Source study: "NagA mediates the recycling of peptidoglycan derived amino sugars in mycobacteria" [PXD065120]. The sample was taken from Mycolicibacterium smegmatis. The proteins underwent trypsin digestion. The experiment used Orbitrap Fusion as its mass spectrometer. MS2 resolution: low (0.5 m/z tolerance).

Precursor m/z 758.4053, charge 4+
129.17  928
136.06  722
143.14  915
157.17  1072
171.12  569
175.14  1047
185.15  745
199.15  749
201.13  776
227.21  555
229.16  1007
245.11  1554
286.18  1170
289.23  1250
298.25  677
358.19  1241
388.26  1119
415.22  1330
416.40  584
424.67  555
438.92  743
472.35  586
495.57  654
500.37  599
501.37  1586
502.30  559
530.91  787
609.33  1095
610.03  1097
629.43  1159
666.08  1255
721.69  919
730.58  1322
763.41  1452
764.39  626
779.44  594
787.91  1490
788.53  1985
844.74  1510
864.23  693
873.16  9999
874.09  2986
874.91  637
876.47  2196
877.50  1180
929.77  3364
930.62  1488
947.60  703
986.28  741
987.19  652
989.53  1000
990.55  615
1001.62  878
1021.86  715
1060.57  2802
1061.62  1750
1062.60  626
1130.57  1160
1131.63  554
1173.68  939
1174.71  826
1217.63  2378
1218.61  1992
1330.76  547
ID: YKDLQDIIAILGIDELSEEDKQLVNR (prob. 99%)
Modifications: none; Molecular formula: C133H220N34O46; Intensity explained: 64%; Bonds covered: 18 of 25; Source protein: ATP synthase subunit beta (atpD, A0R200); Organism: Mycolicibacterium smegmatis
Peaks accounted for: 175.14 is y1 | 289.23 is y2 | 388.26 is y3 | 501.37 is y4 | 629.43 is y5 | 1001.62 is y8 | 1130.57 is y9 | 1217.63 is y10 | 609.33 is y10++ | 1330.76 is y11 | 666.08 is y11++ | 730.58 is y12++ | 787.91 is y13++ | 844.74 is y14++ | 873.16 is y15++ | 929.77 is y16++ | 986.28 is y17++ | 1021.86 is y18++ | 763.41 is b6 | 876.47 is b7 | 438.92 is b7++ | 989.53 is b8 | 1060.57 is b9 | 530.91 is b9++ | 1173.68 is b10 | 157.17 is y1-H2O | 764.39 is b6 13C | 877.50 is b7 13C | 990.55 is b8 13C | 1061.62 is b9 13C | 1131.63 is y9 13C | 1174.71 is b10 13C | 1218.61 is y10 13C